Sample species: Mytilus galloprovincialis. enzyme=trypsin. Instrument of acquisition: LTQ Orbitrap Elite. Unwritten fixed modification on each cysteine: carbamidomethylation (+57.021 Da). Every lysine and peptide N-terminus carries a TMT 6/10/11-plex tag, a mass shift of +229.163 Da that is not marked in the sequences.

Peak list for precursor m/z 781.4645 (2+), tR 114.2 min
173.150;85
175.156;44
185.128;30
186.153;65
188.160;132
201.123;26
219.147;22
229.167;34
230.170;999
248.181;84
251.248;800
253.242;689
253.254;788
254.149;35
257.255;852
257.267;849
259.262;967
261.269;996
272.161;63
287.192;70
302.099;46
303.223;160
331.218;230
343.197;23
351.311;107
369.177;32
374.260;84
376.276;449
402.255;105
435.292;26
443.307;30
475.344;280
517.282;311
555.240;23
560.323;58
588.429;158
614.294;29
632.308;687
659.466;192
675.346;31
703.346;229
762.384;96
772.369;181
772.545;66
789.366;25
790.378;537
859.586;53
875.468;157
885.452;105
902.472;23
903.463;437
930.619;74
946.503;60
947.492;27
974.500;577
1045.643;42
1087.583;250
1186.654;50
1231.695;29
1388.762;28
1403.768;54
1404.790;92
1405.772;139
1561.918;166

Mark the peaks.
376.276 y1, 475.344 y2, 588.429 y3, 659.466 y4, 772.545 y5, 859.586 y6, 930.619 y7, 1045.643 y8, 331.218 b1, 402.255 b2, 517.282 b3, 632.308 b4, 703.346 b5, 790.378 b6, 903.463 b7, 974.500 b8, 1087.583 b9, 1186.654 b10, 614.294 b4-H2O, 772.369 b6-H2O, 885.452 b7-H2O, 303.223 a1, 374.260 a2, 675.346 a5, 762.384 a6, 875.468 a7, 946.503 a8, 1561.918 precursor, 254.149 int. ASL-H2O, 272.161 int. ASL, 302.099 int. ADD, 343.197 int. ASLA, 230.170 whole tag

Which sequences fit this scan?
TADDASLALVK
Confidence: very strong